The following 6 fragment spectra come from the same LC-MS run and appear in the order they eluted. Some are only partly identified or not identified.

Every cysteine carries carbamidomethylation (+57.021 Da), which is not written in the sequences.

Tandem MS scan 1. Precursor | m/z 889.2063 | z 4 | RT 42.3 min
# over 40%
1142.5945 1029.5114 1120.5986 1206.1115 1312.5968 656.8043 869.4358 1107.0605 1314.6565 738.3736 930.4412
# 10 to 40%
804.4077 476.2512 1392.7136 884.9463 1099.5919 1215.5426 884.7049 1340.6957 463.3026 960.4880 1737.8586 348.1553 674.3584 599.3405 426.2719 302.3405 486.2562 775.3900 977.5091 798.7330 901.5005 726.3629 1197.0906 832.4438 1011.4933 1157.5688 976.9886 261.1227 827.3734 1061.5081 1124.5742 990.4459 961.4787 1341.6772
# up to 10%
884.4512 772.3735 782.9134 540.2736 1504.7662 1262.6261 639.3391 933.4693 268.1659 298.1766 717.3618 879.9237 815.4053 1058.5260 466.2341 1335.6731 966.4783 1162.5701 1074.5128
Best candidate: KELDLTDDVLPTPYSKPSIKPPQYAQCFSSK picked at isotope +1
Match confidence: 99%
Modified residues: only the fixed ones | Molecular formula: C160H250N38O51S | Calculated monoisotopic mass: 3551.7858 Da
Annotation:
b10: 1142.5945
b9: 1029.5114
y21(2+): 1206.1115
y11: 1312.5968
y11(2+): 656.8043
y15(2+): 869.4358
y19(2+): 1107.0605
y19(3+): 738.3736
b8: 930.4412
y21(3+): 804.4077
int. PYSK: 476.2512
y10: 1215.5426
p-17(4+): 884.7049
b12: 1340.6957
y15: 1737.8586
int. PYS: 348.1553
b5: 599.3405
int. KPSI: 426.2719
b4: 486.2562
y21-18(2+): 1197.0906
b9-18: 1011.4933
y20(2+): 1157.5688
y17(2+): 976.9886
int. PY: 261.1227
y7: 827.3734
b10-18: 1124.5742
y8: 990.4459
p-18(4+): 884.4512
y16(2+): 933.4693
int. PSI: 298.1766
b7: 815.4053
y18(2+): 1058.5260

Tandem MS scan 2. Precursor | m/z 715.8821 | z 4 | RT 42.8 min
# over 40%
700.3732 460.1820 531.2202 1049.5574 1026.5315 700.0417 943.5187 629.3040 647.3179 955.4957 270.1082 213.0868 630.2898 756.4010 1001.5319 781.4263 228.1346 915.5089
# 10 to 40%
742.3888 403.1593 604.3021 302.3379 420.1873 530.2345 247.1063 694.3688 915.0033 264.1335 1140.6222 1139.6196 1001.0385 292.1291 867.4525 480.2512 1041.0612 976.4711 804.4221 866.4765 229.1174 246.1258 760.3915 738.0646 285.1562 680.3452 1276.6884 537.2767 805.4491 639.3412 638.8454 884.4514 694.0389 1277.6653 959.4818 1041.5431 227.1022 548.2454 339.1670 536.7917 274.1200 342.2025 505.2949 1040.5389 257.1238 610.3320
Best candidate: QYQGAVLPDGPGLTALHLAAQGGHTGTVK picked at isotope +3
Match confidence: 99%
Modified residues: none | Molecular formula: C126H201N37O39 | Calculated monoisotopic mass: 2856.4882 Da
Annotation:
y22(3+) isotope: 700.3732
b4-17: 460.1820
b5-17: 531.2202
y22(2+): 1049.5574
y11: 1026.5315
y22(3+): 700.0417
y20(2+): 943.5187
b6-18: 629.3040
b6: 647.3179
y10: 955.4957
int. PDG: 270.1082
int. PD: 213.0868
b6-17: 630.2898
y8: 756.4010
y21(2+) isotope: 1001.5319
y16(2+): 781.4263
int. GAV: 228.1346
y19(2+) isotope: 915.5089
b7-18: 742.3888
b3-17: 403.1593
b3: 420.1873
b5-18: 530.2345
y19(2+): 915.0033
a2: 264.1335
y12 isotope: 1140.6222
y12: 1139.6196
y21(2+): 1001.0385
b2: 292.1291
y18(2+): 866.4765
b7: 760.3915
y13: 1276.6884
y13(2+) isotope: 639.3412
y13(2+): 638.8454
y9: 884.4514
b5: 548.2454
b2-18: 274.1200
y5: 505.2949
y22-18(2+): 1040.5389
int. QGA: 257.1238
y19(3+): 610.3320

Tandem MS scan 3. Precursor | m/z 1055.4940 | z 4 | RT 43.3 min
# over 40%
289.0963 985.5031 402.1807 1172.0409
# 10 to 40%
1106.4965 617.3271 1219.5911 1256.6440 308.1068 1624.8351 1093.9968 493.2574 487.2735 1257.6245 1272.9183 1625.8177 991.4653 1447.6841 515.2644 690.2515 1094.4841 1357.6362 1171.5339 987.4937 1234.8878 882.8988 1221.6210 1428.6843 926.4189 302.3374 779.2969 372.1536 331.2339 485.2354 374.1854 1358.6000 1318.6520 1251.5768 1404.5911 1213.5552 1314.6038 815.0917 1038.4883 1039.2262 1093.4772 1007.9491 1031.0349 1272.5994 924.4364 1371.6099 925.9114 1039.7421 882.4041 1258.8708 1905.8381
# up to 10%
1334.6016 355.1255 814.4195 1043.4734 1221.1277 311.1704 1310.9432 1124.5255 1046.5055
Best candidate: GCALLGM[Oxidation]ECHVCCPDHKDFKPIKEVIDECEEIIAK picked at isotope +2
Match confidence: 90%
Modified residues: oxidation on M7 | Molecular formula: C178H286N48O58S6 | Calculated monoisotopic mass: 4215.9230 Da
Annotation:
b3: 289.0963
b4: 402.1807
y9: 1106.4965
y10: 1219.5911
y8: 991.4653
y12: 1447.6841
b5: 515.2644
b34(3+): 1357.6362
y30(3+): 1234.8878
y20(2+) isotope: 1221.6210
y3: 331.2339
a4: 374.1854
y11: 1318.6520
y17(2+): 1031.0349
y31(3+): 1272.5994
y20(3+): 814.4195
y20(2+): 1221.1277

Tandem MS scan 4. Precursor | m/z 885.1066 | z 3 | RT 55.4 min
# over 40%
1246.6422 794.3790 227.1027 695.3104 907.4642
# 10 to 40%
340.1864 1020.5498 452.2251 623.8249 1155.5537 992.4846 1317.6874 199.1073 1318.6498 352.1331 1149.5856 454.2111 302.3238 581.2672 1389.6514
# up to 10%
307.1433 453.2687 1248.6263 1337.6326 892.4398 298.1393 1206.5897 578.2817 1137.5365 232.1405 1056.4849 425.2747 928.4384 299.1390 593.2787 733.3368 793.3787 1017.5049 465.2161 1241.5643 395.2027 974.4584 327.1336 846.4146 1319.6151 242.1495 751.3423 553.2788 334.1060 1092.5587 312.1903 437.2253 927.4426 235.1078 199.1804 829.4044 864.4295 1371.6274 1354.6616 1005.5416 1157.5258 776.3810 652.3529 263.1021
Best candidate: MGYIQGTLQYYAP[Oxidation]ELIVNEGYGR picked at isotope +2
Match confidence: 90%
Modified residues: oxidation on P13 | Molecular formula: C120H179N29O37S | Calculated monoisotopic mass: 2650.2737 Da
Annotation:
y7: 794.3790
y6: 695.3104
y8: 907.4642
y9: 1020.5498
y4: 452.2251
b10: 1155.5537
b9: 992.4846
b3: 352.1331
y10: 1149.5856
y5: 581.2672
b12: 1389.6514
b10-18: 1137.5365
y2: 232.1405
int. YY-28: 299.1390
b5: 593.2787
b7-18: 733.3368
b4: 465.2161
y3: 395.2027
int. YY: 327.1336
b8-18: 846.4146
int. IQ: 242.1495
b7: 751.3423
int. YA: 235.1078
b8: 864.4295
b12-18: 1371.6274

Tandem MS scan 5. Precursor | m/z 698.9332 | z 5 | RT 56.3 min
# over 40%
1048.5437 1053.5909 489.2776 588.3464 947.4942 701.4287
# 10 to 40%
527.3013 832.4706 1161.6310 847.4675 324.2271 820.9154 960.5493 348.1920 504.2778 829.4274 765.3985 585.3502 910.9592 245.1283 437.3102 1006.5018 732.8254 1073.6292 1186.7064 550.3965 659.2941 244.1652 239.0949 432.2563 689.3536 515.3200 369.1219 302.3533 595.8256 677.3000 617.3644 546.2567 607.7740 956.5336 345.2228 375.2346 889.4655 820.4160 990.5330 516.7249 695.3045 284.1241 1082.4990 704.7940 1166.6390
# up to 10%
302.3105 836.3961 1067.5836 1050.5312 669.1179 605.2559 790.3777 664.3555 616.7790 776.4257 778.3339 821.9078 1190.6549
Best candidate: FPADVYSHDLSYCLYQMAHHPPELLEISR picked at isotope +2
Match confidence: 99%
Modified residues: only the fixed ones | Molecular formula: C158H230N40O46S2 | Calculated monoisotopic mass: 3487.6329 Da
Annotation:
y9: 1053.5909
y9(2+): 527.3013
y14-17(2+): 820.9154
y4: 504.2778
y14(2+): 829.4274
y13(2+): 765.3985
y15(2+): 910.9592
b2: 245.1283
y10(2+): 595.8256
y5: 617.3644
int. PADVY: 546.2567
b11-18(2+): 607.7740
y8: 956.5336
y3: 375.2346
y14-18(2+): 820.4160
b9(2+): 516.7249
int. PAD: 284.1241
y28(5+): 669.1179
y11(2+): 664.3555
b11(2+): 616.7790
b13(2+): 778.3339
y10: 1190.6549

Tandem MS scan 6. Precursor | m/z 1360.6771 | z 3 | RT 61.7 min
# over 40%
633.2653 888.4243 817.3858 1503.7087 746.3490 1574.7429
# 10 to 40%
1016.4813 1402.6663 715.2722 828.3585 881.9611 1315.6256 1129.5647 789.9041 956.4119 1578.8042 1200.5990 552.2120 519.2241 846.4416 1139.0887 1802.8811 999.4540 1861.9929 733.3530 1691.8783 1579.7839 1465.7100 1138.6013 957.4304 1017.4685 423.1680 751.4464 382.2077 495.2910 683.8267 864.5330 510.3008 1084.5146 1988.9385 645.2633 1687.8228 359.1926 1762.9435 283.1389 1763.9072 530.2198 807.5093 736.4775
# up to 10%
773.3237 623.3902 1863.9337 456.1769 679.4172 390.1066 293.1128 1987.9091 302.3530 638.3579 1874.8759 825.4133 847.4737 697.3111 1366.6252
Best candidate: CVYEYIQKPNAVILAVSAANADLATSDALQAAINCDPK picked at isotope +2
Match confidence: 80%
Also possible: CVYEYIQKPNAVILAVSAAN[Deamidated]ADLATSDALQAAINCDPK picked at isotope +1 (prob. 15%)
A deamidated peptide is hard to tell from a heavier isotope of the unmodified one.
Annotation under the best match:
y5: 633.2653
y8: 888.4243
y7: 817.3858
y14: 1503.7087
y6: 746.3490
y15: 1574.7429
y9: 1016.4813
y13: 1402.6663
b5: 715.2722
b6: 828.3585
b15(2+): 881.9611
y12: 1315.6256
y10: 1129.5647
b13(2+): 789.9041
b7: 956.4119
b13: 1578.8042
y11: 1200.5990
b4: 552.2120
y4: 519.2241
b14(2+): 846.4416
y17: 1802.8811
y9-17: 999.4540
b16: 1861.9929
b12(2+): 733.3530
b14: 1691.8783
b12: 1465.7100
b21(2+): 1138.6013
b3: 423.1680
int. PNAV: 382.2077
int. PNAVI: 495.2910
b11(2+): 683.8267
b8: 1084.5146
y16: 1687.8228
y3: 359.1926
int. PNA: 283.1389
y34(2+): 1763.9072
int. YEY: 456.1769
int. NCD: 390.1066
int. YE: 293.1128
y19: 1987.9091
b11: 1366.6252

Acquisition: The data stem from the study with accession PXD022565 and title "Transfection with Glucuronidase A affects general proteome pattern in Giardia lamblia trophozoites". Organism(s): Giardia duodenalis assemblage B. Sample conditions: strain: WBC6; material: trophozoites; genotype: wild type (untransfected); medium: modified TYI-S-33. The peptides result from digestion with trypsin. The instrument was Q Exactive HF, and the fragmentation method was HCD.